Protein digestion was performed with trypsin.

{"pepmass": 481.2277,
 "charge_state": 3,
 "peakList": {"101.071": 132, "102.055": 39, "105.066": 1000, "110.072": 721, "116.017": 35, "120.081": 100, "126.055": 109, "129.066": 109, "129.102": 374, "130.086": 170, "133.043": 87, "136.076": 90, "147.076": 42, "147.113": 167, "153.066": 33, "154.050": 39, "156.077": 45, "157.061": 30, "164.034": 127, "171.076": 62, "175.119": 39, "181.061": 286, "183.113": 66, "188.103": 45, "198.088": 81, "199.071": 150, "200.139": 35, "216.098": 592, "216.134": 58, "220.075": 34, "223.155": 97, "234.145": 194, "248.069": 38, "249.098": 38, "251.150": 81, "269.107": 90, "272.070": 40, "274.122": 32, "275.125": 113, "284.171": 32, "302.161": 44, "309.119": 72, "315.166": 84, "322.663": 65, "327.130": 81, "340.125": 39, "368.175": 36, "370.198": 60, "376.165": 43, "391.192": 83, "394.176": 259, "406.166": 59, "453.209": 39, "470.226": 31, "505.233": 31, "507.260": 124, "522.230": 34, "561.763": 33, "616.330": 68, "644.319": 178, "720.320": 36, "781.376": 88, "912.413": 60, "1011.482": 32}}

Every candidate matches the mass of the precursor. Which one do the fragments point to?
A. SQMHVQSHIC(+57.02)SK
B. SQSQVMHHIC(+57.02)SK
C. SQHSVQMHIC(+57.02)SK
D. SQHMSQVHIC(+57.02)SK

(B)
A count of matched b and y ions gives 7 for A, 11 for B, 7 for C and 7 for D.

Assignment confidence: almost certain, 99%
Fragment matches:
| m/z | ion |
|---|---|
| 101.07 | imm(Q) |
| 110.07 | imm(H) |
| 129.10 | y1-H2O |
| 130.09 | y1-NH3 |
| 133.04 | imm(C(cam)) |
| 147.11 | y1 |
| 188.10 | a2 |
| 198.09 | b2-H2O |
| 199.07 | b2-NH3 |
| 216.10 | b2 |
| 216.13 | y2-H2O |
| 220.08 | C(+57.02)S-CO internal |
| 223.16 | HI-CO internal |
| 234.15 | y2 |
| 248.07 | C(+57.02)S internal |
| 251.15 | HI internal |
| 269.11 | MH internal |
| 274.12 | IC(+57.02) internal |
| 275.13 | HH internal |
| 315.17 | SQV internal |
| 322.66 | y5(2+) |
| 368.18 | VMH internal |
| 376.17 | y3-H2O |
| 391.19 | y6(2+) |
| 394.18 | y3 |
| 406.17 | MHH internal |
| 505.23 | VMHH internal |
| 507.26 | y4 |
| 561.76 | y9-NH3(2+) |
| 644.32 | y5 |
| 781.38 | y6 |
| 912.41 | y7 |
| 1011.48 | y8 |